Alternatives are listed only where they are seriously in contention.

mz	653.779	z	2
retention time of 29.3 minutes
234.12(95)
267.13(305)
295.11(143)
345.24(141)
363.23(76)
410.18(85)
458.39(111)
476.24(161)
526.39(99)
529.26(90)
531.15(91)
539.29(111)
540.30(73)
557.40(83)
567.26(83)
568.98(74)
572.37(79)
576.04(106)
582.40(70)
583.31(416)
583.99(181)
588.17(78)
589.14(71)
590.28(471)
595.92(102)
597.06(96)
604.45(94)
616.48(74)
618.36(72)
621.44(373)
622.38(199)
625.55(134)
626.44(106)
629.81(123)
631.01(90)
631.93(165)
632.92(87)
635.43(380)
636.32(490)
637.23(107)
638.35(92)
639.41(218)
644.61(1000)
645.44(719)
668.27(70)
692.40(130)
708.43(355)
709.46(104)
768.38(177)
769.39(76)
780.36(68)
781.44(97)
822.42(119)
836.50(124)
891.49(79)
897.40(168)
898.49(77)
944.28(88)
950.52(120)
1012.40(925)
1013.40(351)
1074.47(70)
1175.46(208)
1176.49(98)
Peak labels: 234.12 y2, 267.13 a2, 295.11 b2, 345.24 y3-H2O, 363.23 y3, 410.18 b3, 476.24 y4, 539.29 b4, 588.17 y9 2+, 639.41 y5, 644.61 prec-H2O 2+, 668.27 b5, 768.38 y6, 769.39 y6 iso1, 897.40 y7, 898.49 y7 iso1, 944.28 b7, 1012.40 y8, 1013.40 y8 iso1, 1175.46 y9, 1176.49 y9 iso1
Candidates, best first:
* MYDEEYLESK (confidence 99%)
Cleavages seen: 8 of 9; Neutral mass: 1305.543 Da; Cleavage: one end was not made by the enzyme; Order not shown by the fragments: S9-K10

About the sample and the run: Sample details: run type: standard; material: synthetic tryptic peptide pool. The measurements used Orbitrap Fusion ETD as the mass spectrometer and CID for fragmentation. MS2 resolution: low (0.5 m/z tolerance). Source: synthetic peptides.